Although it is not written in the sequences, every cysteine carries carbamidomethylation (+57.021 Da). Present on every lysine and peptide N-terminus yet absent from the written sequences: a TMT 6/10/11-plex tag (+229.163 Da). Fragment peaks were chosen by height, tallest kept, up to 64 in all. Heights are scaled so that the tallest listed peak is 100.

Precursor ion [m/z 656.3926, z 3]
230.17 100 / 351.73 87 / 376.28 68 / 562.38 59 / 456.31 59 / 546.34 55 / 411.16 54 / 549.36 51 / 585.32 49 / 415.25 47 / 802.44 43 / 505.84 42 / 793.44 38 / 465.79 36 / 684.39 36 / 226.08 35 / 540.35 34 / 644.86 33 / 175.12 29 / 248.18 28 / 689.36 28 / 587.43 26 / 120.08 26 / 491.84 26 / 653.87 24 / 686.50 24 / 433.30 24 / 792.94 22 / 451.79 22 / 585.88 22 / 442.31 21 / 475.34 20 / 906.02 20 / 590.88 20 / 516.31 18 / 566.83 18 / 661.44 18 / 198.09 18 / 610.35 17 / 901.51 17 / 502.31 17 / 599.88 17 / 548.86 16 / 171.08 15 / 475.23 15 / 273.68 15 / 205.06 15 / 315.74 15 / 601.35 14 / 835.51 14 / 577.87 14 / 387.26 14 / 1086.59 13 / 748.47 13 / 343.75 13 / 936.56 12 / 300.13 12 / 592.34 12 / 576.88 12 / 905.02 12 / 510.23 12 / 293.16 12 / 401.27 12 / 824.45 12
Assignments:
230.17  whole tag
351.73  b2(2+)
376.28  y1
562.38  y3
465.79  b4(2+)
644.86  b8-H2O(2+)
587.43  b1
653.87  b8(2+)
475.34  y2
516.31  b5(2+)
566.83  b6(2+)
661.44  y4
610.35  b7(2+)
601.35  b7-H2O(2+)
835.51  y6
748.47  y5
936.56  y7
401.27  b3(2+)
Proposed sequence: KDVETTSSVSVK
Confidence: very strong, 99%
PTMs: only the fixed ones | Elemental formula: C77[13C]12H154N17[15N]3O28 | Matched intensity: 34% | Bond coverage: 11 of 11 | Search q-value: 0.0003 | Neutral mass: 1966.156 Da | Order not shown by the fragments: none

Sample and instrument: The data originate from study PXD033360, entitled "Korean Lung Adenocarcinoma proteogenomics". The sample was obtained from Homo sapiens. The sample: material: lung tissue; clinical group: never-smoker lung adenocarcinoma without EGFR or ALK alteration; extract: tryptic peptides, high-pH reversed-phase fraction, global proteome; fraction: 23. Proteolysis was carried out with trypsin. Fragmentation by HCD; spectra measured on Q Exactive.